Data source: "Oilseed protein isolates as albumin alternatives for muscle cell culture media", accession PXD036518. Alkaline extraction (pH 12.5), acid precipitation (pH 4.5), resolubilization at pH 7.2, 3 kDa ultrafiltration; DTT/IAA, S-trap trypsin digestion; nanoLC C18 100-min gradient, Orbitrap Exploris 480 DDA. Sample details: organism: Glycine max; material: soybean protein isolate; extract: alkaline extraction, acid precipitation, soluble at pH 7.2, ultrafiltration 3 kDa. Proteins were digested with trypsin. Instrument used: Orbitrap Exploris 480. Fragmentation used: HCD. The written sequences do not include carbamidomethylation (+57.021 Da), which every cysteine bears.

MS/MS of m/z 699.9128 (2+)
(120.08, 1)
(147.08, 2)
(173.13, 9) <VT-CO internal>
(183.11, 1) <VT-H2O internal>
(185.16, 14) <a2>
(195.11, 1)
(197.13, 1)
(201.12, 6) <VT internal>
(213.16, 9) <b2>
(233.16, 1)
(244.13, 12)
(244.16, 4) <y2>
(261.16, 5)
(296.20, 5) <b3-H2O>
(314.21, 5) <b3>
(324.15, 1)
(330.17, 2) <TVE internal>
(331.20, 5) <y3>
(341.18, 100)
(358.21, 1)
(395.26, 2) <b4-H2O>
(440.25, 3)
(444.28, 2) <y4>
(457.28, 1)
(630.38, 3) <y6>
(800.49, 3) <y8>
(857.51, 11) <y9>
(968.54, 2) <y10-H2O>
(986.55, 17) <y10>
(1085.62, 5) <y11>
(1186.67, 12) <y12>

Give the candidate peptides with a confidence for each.
IVTVEGGLSVISPK
Confidence in the match: firm, 99%
Competing matches: none close

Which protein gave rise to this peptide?
Glycinin G4 (GY4, P02858, Glycine max), residues 262 to 275; number of other genes with the same peptide: 2.

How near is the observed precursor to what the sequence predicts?
Taking 699.9138 as the calculated m/z, the error equals -1.4 ppm.

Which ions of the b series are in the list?
b2 and b3.